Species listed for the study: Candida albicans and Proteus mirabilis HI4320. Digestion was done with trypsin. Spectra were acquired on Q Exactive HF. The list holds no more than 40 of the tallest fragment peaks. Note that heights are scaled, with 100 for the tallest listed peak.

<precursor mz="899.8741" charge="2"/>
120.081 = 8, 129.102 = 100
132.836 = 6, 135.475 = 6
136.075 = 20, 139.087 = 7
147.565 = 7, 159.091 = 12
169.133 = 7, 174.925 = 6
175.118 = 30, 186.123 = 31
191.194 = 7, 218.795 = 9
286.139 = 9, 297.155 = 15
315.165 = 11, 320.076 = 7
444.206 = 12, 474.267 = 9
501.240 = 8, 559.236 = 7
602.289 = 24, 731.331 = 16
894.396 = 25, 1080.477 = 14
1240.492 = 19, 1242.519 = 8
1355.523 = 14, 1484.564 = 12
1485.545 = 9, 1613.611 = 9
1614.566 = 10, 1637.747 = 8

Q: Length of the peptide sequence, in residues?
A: 13 residues long.

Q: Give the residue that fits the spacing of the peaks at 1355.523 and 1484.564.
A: Between the peaks lies a gap of 129.041, matching glutamate (E), for which the residue mass is 129.043.

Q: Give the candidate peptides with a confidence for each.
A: GKEEDC[Carbamidomethyl]WYETYYR, 0.99

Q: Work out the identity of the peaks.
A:
y1: 175.12
y3: 501.24
y4: 602.29
y5: 731.33
y6: 894.40
y7: 1080.48
y8: 1240.49
y9: 1355.52
y10: 1484.56
y11: 1613.61
b2: 186.12
b3: 315.17
b4: 444.21
b5: 559.24
b3-H2O: 297.16
imm. Y: 136.08
imm. W: 159.09

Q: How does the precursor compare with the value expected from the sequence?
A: Calculated m/z 899.8725 implies an error of +1.8 ppm.